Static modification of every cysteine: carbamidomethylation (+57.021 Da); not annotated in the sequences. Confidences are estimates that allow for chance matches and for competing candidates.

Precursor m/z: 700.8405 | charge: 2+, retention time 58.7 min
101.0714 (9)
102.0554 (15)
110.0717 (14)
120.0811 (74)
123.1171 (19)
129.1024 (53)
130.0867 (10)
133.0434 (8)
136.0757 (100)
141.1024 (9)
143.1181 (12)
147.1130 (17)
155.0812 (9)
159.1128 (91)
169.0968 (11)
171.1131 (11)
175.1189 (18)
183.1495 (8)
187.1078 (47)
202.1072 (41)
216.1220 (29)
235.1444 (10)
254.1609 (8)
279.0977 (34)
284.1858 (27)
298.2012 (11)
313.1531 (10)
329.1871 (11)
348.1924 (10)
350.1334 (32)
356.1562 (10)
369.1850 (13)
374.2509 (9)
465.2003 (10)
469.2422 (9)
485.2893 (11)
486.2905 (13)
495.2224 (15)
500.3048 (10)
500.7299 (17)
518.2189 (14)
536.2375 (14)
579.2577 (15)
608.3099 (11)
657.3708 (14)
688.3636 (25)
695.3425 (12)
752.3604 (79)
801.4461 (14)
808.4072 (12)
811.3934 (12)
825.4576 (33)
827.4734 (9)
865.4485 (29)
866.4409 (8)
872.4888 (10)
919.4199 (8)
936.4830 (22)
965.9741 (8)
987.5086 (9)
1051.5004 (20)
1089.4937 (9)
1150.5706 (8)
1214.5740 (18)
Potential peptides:
1. SVYDALGSIM(+15.99)SNK, 99%
PTMs: oxidation on M10 | Precursor mass error: +0.8 ppm | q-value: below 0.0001 | Protein: Serine hydroxymethyltransferase (SHMT2, D8LUA3) | Location: 63-75 | Organism: Ectocarpus siliculosus | Observed mass: 1399.666 Da
Matched peaks: 129.1024 -> y1-H2O+ | 130.0867 -> y1-NH3+ | 136.0757 -> imm Y | 143.1181 -> int. LG-CO | 147.1130 -> y1+ | 159.1128 -> a2+ | 169.0968 -> b2-H2O+ | 171.1131 -> int. LG | 187.1078 -> b2+ | 279.0977 -> int. YD | 348.1924 -> y3+ | 350.1334 -> int. YDA | 465.2003 -> b4+ | 495.2224 -> y4+ | 518.2189 -> b5-H2O+ | 536.2375 -> b5+ | 608.3099 -> y5+ | 688.3636 -> y7-CH4SO+ | 695.3425 -> y6+ | 752.3604 -> y7+ | 801.4461 -> y8-CH4SO+ | 865.4485 -> y8+ | 872.4888 -> y9-CH4SO+ | 936.4830 -> y9+ | 987.5086 -> y10-CH4SO+ | 1051.5004 -> y10+ | 1150.5706 -> y11-CH4SO+ | 1214.5740 -> y11+

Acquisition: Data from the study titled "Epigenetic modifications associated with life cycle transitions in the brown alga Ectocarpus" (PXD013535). The sample material stems from Ectocarpus siliculosus. Histones acid-extracted from isolated nuclei, TCA-precipitated, separated on 14% SDS-PAGE; bands excised and digested with trypsin/LysC (or chymotrypsin, ArgC, elastase); nanoLC-MS/MS on Q Exactive HF-X or TripleTOF 6600, Mascot search. Sample details: strain: Ec32; material: histones from isolated nuclei; extract: acid-extracted histones, SDS-PAGE gel band, protease digest. Proteins were digested with trypsin. Instrument = Q Exactive HF-X; fragmentation = HCD.